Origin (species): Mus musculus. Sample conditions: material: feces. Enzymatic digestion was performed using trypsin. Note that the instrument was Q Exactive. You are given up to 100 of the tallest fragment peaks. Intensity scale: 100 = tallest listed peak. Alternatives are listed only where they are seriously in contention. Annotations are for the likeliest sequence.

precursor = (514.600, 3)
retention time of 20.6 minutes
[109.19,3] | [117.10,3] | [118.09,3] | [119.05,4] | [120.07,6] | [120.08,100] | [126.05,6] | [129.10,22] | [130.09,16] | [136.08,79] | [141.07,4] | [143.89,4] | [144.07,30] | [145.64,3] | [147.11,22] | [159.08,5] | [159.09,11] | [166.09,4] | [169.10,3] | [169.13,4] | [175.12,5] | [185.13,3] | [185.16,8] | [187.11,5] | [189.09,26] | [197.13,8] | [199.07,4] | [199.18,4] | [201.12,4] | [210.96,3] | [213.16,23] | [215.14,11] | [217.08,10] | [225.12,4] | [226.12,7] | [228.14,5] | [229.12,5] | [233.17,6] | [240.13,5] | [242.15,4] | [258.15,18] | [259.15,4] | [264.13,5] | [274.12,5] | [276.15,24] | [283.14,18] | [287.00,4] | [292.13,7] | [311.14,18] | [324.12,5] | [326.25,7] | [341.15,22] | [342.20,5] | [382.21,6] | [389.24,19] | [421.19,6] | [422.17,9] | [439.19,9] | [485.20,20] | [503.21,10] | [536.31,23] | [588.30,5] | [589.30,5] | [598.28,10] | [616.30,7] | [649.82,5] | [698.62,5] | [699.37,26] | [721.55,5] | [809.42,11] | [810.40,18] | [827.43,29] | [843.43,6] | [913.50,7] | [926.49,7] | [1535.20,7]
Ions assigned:
mz,ion
147.11,y1+ +K
276.15,y2+ +E
389.24,y3+ +I
536.31,y4+ +F
699.37,y5+ +Y
827.43,y6+ +Q
926.49,y7+ +V
217.08,b2+ +DT
503.21,b6+
616.30,b7+ +L
129.10,y1-H2O+
130.09,y1-NH3+
258.15,y2-H2O+
809.42,y6-H2O+
810.40,y6-NH3+
199.07,b2-H2O+
485.20,b6-H2O+
598.28,b7-H2O+
189.09,a2+
588.30,a7+
141.07,int(TG-H2O)
159.08,int(TG)
185.16,int(LV-CO)
213.16,int(LV)
228.14,int(VQ)
242.15,int(AGL)
264.13,int(QY-CO)
283.14,int(YF-CO)
292.13,int(QY)
311.14,int(YF)
439.19,int(QYF)
120.08,imm. F
136.08,imm. Y
Likeliest peptide: DTGTAGLVQYFIEK, probability 99%
Formula: C70H108N16O23
Share of listed intensity explained: 69%
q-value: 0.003
Source protein: Cadherin-related family member 2 (Cdhr2, E9Q7P9)
Residues: 152-165
Protein's organism: Mus musculus
Precursor neutral mass: 1540.778 Da